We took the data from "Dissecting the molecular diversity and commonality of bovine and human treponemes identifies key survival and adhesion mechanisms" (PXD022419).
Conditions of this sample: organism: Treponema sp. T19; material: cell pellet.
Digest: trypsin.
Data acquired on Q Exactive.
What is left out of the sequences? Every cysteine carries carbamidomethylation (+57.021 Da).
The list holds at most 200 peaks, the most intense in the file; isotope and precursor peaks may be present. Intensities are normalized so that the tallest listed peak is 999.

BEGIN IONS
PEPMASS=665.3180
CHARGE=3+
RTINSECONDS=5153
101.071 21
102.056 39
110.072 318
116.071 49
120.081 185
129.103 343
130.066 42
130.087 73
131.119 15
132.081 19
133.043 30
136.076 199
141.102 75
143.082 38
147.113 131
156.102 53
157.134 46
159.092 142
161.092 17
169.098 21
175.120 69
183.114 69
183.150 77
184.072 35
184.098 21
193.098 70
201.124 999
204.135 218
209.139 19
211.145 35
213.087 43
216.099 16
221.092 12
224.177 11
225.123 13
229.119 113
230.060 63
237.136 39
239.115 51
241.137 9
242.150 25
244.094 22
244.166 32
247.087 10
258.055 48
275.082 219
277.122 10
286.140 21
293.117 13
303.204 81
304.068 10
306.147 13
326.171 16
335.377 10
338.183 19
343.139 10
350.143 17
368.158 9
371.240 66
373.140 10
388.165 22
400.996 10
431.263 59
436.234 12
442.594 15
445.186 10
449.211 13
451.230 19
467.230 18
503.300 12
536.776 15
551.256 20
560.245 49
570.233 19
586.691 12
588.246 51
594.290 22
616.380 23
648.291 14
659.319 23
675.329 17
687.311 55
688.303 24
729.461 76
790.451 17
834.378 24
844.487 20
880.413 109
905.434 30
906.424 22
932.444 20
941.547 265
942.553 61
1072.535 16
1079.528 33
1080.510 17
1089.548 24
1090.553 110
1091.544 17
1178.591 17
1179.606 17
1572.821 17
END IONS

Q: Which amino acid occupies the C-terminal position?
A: Lysine (K)

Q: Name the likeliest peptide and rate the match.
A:
- DLGYETHVFAWEDGAVGK (confidence 99%)

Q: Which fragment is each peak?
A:
m/z 102.056: imm(E)
m/z 110.072: imm(H)
m/z 120.081: imm(F)
m/z 129.103: y1-H2O
m/z 130.087: y1-NH3
m/z 136.076: imm(Y)
m/z 147.113: y1
m/z 159.092: imm(W)
m/z 193.098: internal GY-CO
m/z 201.124: a2
m/z 204.135: y2
m/z 209.139: internal HV-CO
m/z 221.092: internal GY
m/z 229.119: b2
m/z 237.136: internal HV
m/z 239.115: internal TH
m/z 244.094: internal DGA
m/z 286.140: b3
m/z 303.204: y3
m/z 338.183: internal THV
m/z 368.158: internal ETH
m/z 373.140: internal EDGA
m/z 431.263: y5
m/z 449.211: b4
m/z 467.230: internal ETHV
m/z 560.245: b5-H2O
m/z 659.319: precursor-H2O+++
m/z 675.329: y7
m/z 932.444: y9
m/z 1079.528: y10
m/z 1178.591: y11